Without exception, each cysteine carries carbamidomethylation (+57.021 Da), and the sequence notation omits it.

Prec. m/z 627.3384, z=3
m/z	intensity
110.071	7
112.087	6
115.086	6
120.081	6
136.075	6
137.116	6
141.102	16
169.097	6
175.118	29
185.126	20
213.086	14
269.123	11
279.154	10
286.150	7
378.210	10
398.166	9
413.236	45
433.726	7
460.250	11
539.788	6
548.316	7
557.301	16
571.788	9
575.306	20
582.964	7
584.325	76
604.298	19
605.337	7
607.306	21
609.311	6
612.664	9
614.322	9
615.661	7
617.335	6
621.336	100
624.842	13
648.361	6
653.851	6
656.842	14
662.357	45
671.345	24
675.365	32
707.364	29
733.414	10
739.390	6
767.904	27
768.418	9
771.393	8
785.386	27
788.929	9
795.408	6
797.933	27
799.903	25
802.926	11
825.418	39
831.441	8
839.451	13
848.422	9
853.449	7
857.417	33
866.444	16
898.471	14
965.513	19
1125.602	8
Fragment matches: 112.087 [immonium R-NH3] | 175.118 [y1] | 185.126 [internal-AL] | 269.123 [b2-NH3] | 279.154 [y5²⁺] | 286.150 [b2] | 378.210 [b6²⁺] | 398.166 [b3-NH3] | 433.726 [b8-NH3²⁺] | 460.250 [y4] | 548.316 [b10²⁺] | 557.301 [y5] | 584.325 [y17³⁺] | 605.337 [b11²⁺] | 614.322 [y6] | 621.336 [precursor-H2O³⁺] | 624.842 [b12-H2O²⁺] | 662.357 [b13²⁺] | 671.345 [y7] | 733.414 [y15²⁺] | 785.386 [y8] | 788.929 [y16-H2O²⁺] | 795.408 [b7-NH3] | 797.933 [y16²⁺] | 802.926 [b16²⁺] | 853.449 [b17²⁺] | 866.444 [b8-NH3] | 898.471 [y9] | 965.513 [b9-NH3] | 1125.602 [y12]
Match: EREALRGAVLNGGPPSTR
Confidence: 99%
PTMs: none
Elemental formula: C78H134N28O26
Explained intensity: 54%
Backbone bonds with an ion: 12 of 17
Source protein: E3 ubiquitin-protein ligase RNF220 (RNF220, Q5VTB9)
Taxon: Homo sapiens
Observed mass: 1878.993 Da
Order not shown by the fragments: A4-R6, G7-V9, P15-S16

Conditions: Sample from Homo sapiens. Conditions of this sample: strain: HEK293; material: cells; extract: total proteome; method: SILAC labelling; fraction: 11. Peptides were generated by digestion with trypsin. Fragmentation method: HCD.